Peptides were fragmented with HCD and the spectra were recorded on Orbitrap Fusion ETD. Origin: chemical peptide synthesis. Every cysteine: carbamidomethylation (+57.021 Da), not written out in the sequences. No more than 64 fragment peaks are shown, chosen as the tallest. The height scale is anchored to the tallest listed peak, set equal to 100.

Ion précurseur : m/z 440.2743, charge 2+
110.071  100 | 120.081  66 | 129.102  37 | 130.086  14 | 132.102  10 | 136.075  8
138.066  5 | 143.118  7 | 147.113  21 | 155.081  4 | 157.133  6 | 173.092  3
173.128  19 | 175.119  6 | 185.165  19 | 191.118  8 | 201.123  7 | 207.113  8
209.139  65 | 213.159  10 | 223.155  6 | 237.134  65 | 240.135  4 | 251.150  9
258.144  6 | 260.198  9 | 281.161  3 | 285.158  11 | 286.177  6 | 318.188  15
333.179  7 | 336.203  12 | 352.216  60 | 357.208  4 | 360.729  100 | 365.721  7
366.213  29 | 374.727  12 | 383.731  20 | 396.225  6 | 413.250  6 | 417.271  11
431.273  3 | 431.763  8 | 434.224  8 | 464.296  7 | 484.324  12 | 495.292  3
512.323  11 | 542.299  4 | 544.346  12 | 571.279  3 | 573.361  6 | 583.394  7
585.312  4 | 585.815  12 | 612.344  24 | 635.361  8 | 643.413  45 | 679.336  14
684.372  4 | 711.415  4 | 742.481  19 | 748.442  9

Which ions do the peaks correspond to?
132.10  y1 +L
544.35  y5
643.41  y6 +V
742.48  y7 +V
237.13  b2 +HV
336.20  b3 +V
464.30  b4 +K
635.36  b6 +NG
318.19  b6 2+
748.44  b7 +L
374.73  b7 2+
281.16  b5-NH3 2+
365.72  b7-H2O 2+
366.21  b7-NH3 2+
209.14  a2
431.27  prec-H2O 2+
431.76  prec-NH3 2+
285.16  int NGL
413.25  int KNGL
110.07  imm(H)

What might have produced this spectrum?
  HVVKNGLL (0.99)

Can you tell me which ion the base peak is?
At m/z 110.071 the ion is imm(H), which denotes the immonium ion of histidine.

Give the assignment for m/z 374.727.
The ion at m/z 374.727 is b7 2+, corresponding to the first 7 residues (HVVKNGL), charge 2+.

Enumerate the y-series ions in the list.
y1, y5, y6 and y7.

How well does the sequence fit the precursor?
The mass error is +0.3 ppm, as the calculated m/z is 440.2742.